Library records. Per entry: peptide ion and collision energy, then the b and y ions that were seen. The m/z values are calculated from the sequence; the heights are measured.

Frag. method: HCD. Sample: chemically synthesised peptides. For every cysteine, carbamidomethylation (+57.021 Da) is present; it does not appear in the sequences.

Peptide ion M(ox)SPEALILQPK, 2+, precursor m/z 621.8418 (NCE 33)
147.11 8 y1+
235.07 74 b2+
244.17 89 y2+
332.13 3 b3+
372.22 17 y3+
461.17 4 b4+
485.31 34 y4+
504.81 89 y9++
532.21 5 b5+
548.32 2 y10++
598.39 37 y5+
645.29 6 b6+
711.48 32 y6+
758.38 4 b7+
782.51 53 y7+
871.46 2 b8+
911.56 26 y8+
1008.61 100 y9+
1095.64 9 y10+

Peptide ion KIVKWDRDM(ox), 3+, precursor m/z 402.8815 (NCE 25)
166.05 10 y1+
242.19 2 b2+
281.08 1 y2+
328.22 2 b5++
341.25 5 b3+
369.65 7 y5++
433.69 39 y6++
437.18 8 y3+
463.78 2 b7++
469.35 5 b4+
483.23 59 y7++
521.30 12 b8++
539.77 100 y8++
552.21 33 y4+
738.29 44 y5+
866.38 18 y6+
965.45 2 y7+

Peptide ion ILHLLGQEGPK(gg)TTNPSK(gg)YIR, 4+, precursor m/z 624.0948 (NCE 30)
175.12 19 y1+
227.18 13 b2+
288.20 10 y2+
364.23 29 b3+
439.25 100 y6++
451.27 34 y3+
477.32 17 b4+
511.61 10 y11+++
530.62 9 y12+++
590.40 18 b5+
647.42 13 b6+
693.40 38 y4+
718.39 9 y10++
756.40 15 y18+++
766.91 42 y11++
775.48 19 b7+
780.44 19 y5+
795.42 19 y12++
808.94 12 b14++
877.49 54 y6+
904.53 15 b8+
961.55 9 b9+
1193.63 6 y9+

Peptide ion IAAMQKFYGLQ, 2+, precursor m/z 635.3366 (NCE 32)
147.08 100 y1+
185.13 62 b2+
256.17 39 b3+
260.16 16 y2+
317.18 4 y3+
387.21 5 b4+
480.25 7 y4+
507.76 2 y8++
515.26 5 b5+
627.31 6 y5+
643.36 3 b6+
755.41 24 y6+
790.43 7 b7+
883.47 20 y7+
953.49 5 b8+
1010.51 19 b9+
1014.51 14 y8+
1085.54 24 y9+
1123.60 7 b10+
1156.58 16 y10+

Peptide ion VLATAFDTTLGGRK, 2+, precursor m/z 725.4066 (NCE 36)
147.11 13 y1+
213.16 100 b2+
284.20 23 b3+
303.21 2 y2+
360.24 3 y3+
385.24 8 b4+
417.26 30 y4+
424.24 3 y8++
497.77 13 y9++
530.34 20 y5+
533.29 6 y10++
583.81 11 y11++
619.33 14 y12++
631.39 25 y6+
675.87 2 y13++
732.44 95 y7+
847.46 68 y8+
994.53 91 y9+
1065.57 67 y10+
1166.62 51 y11+
1237.65 66 y12+
1350.74 5 y13+

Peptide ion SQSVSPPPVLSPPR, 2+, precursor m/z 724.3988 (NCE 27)
216.10 29 b2+
303.13 13 b3+
369.22 10 y3+
383.23 2 y7++
402.20 5 b4+
431.76 5 y8++
456.26 8 y4+
480.29 46 y9++
489.23 12 b5+
523.80 7 y10++
569.34 3 y5+
586.28 2 b6+
765.46 4 y7+
862.51 17 y8+
879.46 2 b9+
959.57 100 y9+
992.54 3 b10+
1046.60 75 y10+
1079.57 3 b11+
1145.67 9 y11+
1232.70 17 y12+

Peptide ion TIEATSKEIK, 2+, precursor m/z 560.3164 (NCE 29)
147.11 13 y1+
215.14 38 b2+
260.20 14 y2+
344.18 9 b3+
388.73 3 y7++
389.24 3 y3+
415.22 4 b4+
453.25 22 y8++
509.79 10 y9++
517.33 2 y4+
604.37 6 y5+
705.41 17 y6+
731.39 3 b7+
776.45 30 y7+
860.44 13 b8+
905.49 100 y8+
973.52 5 b9+

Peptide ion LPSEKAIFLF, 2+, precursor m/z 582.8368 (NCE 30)
166.09 74 y1+
211.14 23 b2+
279.17 42 y2+
443.76 46 b8++
500.30 17 b9++
526.29 97 y9++
555.31 9 b5+
626.35 32 b6+
739.43 35 b7+
867.50 7 y7+
886.50 100 b8+
954.53 29 y8+
999.59 34 b9+
1051.58 24 y9+

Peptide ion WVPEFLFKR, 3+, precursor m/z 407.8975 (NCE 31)
175.12 24 y1+
225.64 2 y3++
282.19 3 y4++
286.15 9 b2+
303.21 10 y2+
355.72 8 y5++
420.24 4 y6++
450.28 36 y3+
468.77 100 y7++
518.30 6 y8++
563.37 30 y4+
710.43 80 y5+
839.48 48 y6+
936.53 4 y7+

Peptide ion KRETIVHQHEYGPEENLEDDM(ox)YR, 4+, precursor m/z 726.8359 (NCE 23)
175.12 5 y1+
358.14 6 y5++
422.66 5 y6++
479.20 5 y7++
485.22 5 y3+
536.22 5 y8++
568.95 15 b14+++
600.24 11 y4+
611.97 35 b15+++
629.84 6 b10++
649.98 100 b16+++
687.68 38 b17+++
711.37 12 b11++
715.27 54 y5+
730.69 20 b18+++
739.88 21 b12++
769.03 9 b19+++
844.31 64 y6+
852.93 21 b14++
917.45 29 b15++
957.40 9 y7+
974.47 46 b16++
1031.01 4 b17++
1071.44 4 y8+

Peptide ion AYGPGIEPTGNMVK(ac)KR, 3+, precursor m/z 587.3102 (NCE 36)
175.12 18 y1+
235.11 15 b2+
286.70 2 y4++
292.13 6 b3+
303.21 9 y2+
352.22 3 y5++
409.24 2 y6++
437.75 7 y7++
473.32 24 y3+
488.27 17 y8++
536.80 87 y9++
572.39 26 y4+
601.32 13 y10++
657.86 3 y11++
686.37 22 y12++
703.43 16 y5+
734.90 9 y13++
763.41 9 y14++
817.47 12 y6+
874.49 24 y7+
975.54 20 y8+
1072.59 100 y9+
1201.64 22 y10+

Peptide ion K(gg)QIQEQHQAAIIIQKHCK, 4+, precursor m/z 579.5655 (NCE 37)
147.11 30 y1+
307.14 47 y2+
371.20 30 b2+
444.20 100 y3+
463.77 9 y7++
484.29 22 b3+
567.79 13 b8++
572.30 46 y4+
603.30 25 b9++
638.82 54 b10++
695.37 23 b11++
700.36 45 y5+
813.44 70 y6+
852.45 13 y14++
926.52 36 y7+
1039.61 13 y8+
1181.68 14 y10+

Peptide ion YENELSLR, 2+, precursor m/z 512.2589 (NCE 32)
175.12 9 y1+
288.20 4 y2+
293.11 28 b2+
375.24 20 y3+
407.16 4 b3+
488.32 27 y4+
536.20 2 b4+
617.36 16 y5+
731.40 100 y6+
860.45 29 y7+